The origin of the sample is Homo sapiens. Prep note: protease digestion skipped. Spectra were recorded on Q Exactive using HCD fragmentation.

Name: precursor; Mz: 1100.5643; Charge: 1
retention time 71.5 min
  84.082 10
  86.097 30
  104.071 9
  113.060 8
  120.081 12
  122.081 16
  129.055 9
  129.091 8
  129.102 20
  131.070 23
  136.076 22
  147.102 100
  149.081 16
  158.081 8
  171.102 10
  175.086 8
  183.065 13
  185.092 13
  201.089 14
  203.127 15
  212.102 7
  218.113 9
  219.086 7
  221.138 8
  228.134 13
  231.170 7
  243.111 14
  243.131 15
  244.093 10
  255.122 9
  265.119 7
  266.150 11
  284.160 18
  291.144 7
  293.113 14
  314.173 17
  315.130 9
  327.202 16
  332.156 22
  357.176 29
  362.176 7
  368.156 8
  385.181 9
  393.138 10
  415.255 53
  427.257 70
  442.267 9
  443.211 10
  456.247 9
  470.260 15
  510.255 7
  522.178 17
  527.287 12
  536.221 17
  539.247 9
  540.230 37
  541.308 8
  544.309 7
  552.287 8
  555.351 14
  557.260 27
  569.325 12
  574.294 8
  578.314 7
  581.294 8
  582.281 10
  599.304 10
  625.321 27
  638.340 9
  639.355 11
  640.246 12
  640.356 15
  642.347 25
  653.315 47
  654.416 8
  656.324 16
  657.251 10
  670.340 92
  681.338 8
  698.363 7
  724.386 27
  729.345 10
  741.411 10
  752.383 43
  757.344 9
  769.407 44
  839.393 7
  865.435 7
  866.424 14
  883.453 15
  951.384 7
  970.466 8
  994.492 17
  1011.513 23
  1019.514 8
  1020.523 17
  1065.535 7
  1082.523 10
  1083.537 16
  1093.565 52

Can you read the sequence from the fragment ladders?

Precursor record: m/z 1100.5643 | charge 1+ | neutral mass 1099.557 Da.

y series read C-terminus first; origin at water plus a proton (19.018):
y2 218.113: +199.095 = a mass that would fit A + Q
y3 332.156: +114.043 = N
y5 544.309: +212.153 = a mass that would fit L/I + V
The last y ion falls 556.26 short of MH+, which corresponds to a gap, left open

Here is the b series, read from the N-terminus and starting from a proton (1.007):
b2 201.089: +200.082 = a mass that would fit A + E, or C + P
b3 314.173: +113.084 = L/I
b4 443.211: +129.038 = E
b5 557.260: +114.049 = N
b6 670.340: +113.080 = L/I
b7 769.407: +99.067 = V
b8 883.453: +114.046 = N
b9 1011.513: +128.060 = Q
Last b ion to MH+ minus water: 71.04 = A

Combined: (200.082 Da)LENLVNQA. These steps give only the mass of each gap. L is written for L/I.

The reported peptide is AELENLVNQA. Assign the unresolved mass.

- AE: calculated 200.080, observed 200.082
Total: 1099.551 Da calculated, 1099.557 Da from the precursor.

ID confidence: firm
Assignments:
670.340,b6
653.315,b6-NH3
769.407,b7
752.383,b7-NH3
540.230,b5-NH3
86.097,imm. L/I
357.176,int. LEN
557.260,b5
642.347,a6
1011.513,b9
332.156,y3
314.173,b3
994.492,b9-NH3
1083.537,precursor-NH3
327.202,int. NLV
883.453,b8
470.260,int. LENL
201.089,b2
866.424,b8-NH3
527.287,y5-NH3
443.211,b4
741.411,a7
218.113,y2
456.247,int. ENLV
539.247,b5-H2O
865.435,b8-H2O
544.309,y5